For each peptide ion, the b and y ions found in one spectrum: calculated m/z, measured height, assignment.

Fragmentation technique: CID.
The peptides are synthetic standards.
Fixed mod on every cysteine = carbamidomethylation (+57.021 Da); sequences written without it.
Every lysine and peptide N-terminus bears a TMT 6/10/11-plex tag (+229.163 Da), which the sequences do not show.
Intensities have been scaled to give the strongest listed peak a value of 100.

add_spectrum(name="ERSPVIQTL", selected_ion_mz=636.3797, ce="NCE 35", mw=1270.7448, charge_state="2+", peaks={1039.610: (15, "b7"), 913.547: (6, "y8"), 911.551: (26, "b6"), 798.467: (13, "b5"), 757.445: (1, "y7"), 670.413: (4, "y6"), 602.346: (4, "b3"), 570.832: (75, "b8++"), 520.309: (100, "b7++"), 515.314: (5, "b2"), 457.277: (1, "y8++"), 456.279: (17, "b6++"), 399.737: (8, "b5++"), 361.208: (2, "y3"), 359.213: (3, "b1"), 233.150: (5, "y2")})

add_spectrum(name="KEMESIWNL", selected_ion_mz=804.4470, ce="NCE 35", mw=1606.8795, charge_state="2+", peaks={1362.749: (3, "b7"), 1176.670: (11, "b6"), 1063.586: (4, "b5"), 976.554: (4, "b4"), 847.511: (1, "b3"), 738.900: (100, "b8++"), 716.471: (3, "b2"), 681.878: (24, "b7++"), 588.839: (39, "b6++"), 587.428: (2, "b1"), 532.297: (19, "b5++"), 488.781: (6, "b4++"), 432.224: (2, "y3")})

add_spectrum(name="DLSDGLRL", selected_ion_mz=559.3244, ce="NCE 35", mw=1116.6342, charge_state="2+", peaks={830.446: (5, "b6"), 773.452: (9, "y7"), 717.362: (5, "b5"), 660.340: (79, "b4"), 573.336: (3, "y5"), 545.313: (6, "b3"), 493.777: (16, "b7++"), 458.281: (100, "b2"), 345.197: (19, "b1")})

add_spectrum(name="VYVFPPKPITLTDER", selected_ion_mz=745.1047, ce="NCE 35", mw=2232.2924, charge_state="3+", peaks={1495.868: (2, "y11"), 1398.815: (1, "y10"), 1030.098: (5, "b14++"), 965.576: (100, "b13++"), 953.038: (12, "y14++"), 944.505: (12, "y8"), 908.063: (3, "b12++"), 871.506: (2, "y13++"), 857.539: (1, "b11++"), 835.492: (1, "b5"), 821.972: (8, "y12++"), 800.997: (3, "b10++"), 750.473: (2, "b9++"), 748.438: (5, "y11++"), 738.439: (7, "b4"), 734.368: (2, "y6"), 699.911: (5, "y10++"), 651.385: (2, "y9++"), 645.405: (15, "b7++"), 591.370: (21, "b3"), 492.302: (10, "b2"), 472.756: (2, "y8++"), 329.239: (7, "b1"), 304.162: (25, "y2")})

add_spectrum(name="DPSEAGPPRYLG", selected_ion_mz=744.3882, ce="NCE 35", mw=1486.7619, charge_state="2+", peaks={1143.579: (100, "y11"), 1046.526: (2, "y10"), 959.495: (3, "y9"), 883.436: (2, "b7"), 830.452: (32, "y8"), 786.383: (20, "b6"), 759.415: (10, "y7"), 729.362: (11, "b5"), 706.872: (8, "b11++"), 702.393: (10, "y6"), 658.325: (23, "b4"), 650.330: (7, "b10++"), 605.341: (2, "y5"), 572.293: (1, "y11++"), 568.799: (16, "b9++"), 529.282: (4, "b3"), 442.250: (1, "b2"), 345.197: (55, "b1")})

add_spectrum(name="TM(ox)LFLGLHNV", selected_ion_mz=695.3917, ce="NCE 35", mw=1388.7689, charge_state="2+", peaks={1158.654: (3, "b8"), 1021.595: (40, "b7"), 908.511: (10, "b6"), 851.490: (9, "b5"), 799.446: (2, "y7"), 738.406: (5, "b4"), 652.378: (4, "y6"), 636.852: (100, "b9++"), 591.337: (4, "b3"), 579.831: (50, "b8++"), 539.294: (6, "y5"), 482.272: (1, "y4"), 456.769: (1, "y8++"), 369.188: (12, "y3"), 232.129: (1, "y2")})

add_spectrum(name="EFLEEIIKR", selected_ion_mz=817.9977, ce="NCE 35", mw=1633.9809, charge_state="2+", peaks={1460.876: (35, "b8"), 1276.783: (39, "y8"), 1129.714: (29, "y7"), 1103.619: (25, "b7"), 1016.630: (37, "y6"), 990.535: (33, "b6"), 887.588: (55, "y5"), 877.450: (61, "b5"), 758.545: (53, "y4"), 748.408: (61, "b4"), 730.942: (100, "b8++"), 645.461: (20, "y3"), 638.895: (75, "y8++"), 619.365: (39, "b3"), 565.361: (4, "y7++"), 532.377: (14, "y2"), 508.819: (2, "y6++"), 506.281: (51, "b2"), 444.297: (10, "y5++"), 379.776: (4, "y4++"), 359.213: (45, "b1")})